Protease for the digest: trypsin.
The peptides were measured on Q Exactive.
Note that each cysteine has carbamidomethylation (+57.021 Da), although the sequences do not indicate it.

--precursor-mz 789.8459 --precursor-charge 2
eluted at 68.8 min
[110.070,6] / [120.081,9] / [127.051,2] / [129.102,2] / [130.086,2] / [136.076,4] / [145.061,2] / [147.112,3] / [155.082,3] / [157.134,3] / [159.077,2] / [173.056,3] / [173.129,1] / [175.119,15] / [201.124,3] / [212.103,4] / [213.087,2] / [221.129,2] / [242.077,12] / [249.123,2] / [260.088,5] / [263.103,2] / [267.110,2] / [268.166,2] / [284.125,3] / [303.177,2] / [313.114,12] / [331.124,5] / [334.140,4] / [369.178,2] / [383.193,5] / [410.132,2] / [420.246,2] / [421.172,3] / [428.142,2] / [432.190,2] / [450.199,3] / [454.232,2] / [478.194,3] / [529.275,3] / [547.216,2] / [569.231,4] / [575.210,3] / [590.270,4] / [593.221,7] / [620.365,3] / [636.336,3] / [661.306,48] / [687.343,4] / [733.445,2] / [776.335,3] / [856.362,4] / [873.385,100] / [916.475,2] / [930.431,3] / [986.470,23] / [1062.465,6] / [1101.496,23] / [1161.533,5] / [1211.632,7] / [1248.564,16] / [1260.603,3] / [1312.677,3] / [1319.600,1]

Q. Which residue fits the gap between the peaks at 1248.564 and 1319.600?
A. The separation is 71.036, consistent with alanine (A) at residue mass 71.037.

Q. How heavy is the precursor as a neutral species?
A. Result 1577.677 Da; calc: (m/z − 1.00728) × 2.

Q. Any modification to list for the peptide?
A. Yes, it bears deamidation on N1.

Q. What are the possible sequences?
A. N[Deamidated]GSAFDIPDAWNDR
Match probability: 99%

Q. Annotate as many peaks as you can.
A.
  120.081 Imm-F
  145.061 a2
  159.077 internal SA
  173.056 b2
  175.119 y1
  213.087 internal PD
  242.077 b3-18
  260.088 b3
  263.103 internal FD
  284.125 internal PDA
  313.114 b4-18
  331.124 b4
  334.140 internal AFD
  421.172 internal SAFD
  450.199 a5
  478.194 b5
  575.210 b6-18
  590.270 y4
  593.221 b6
  661.306 y5
  776.335 y6
  856.362 y7-17
  873.385 y7
  986.470 y8
  1101.496 y9
  1248.564 y10
  1319.600 y11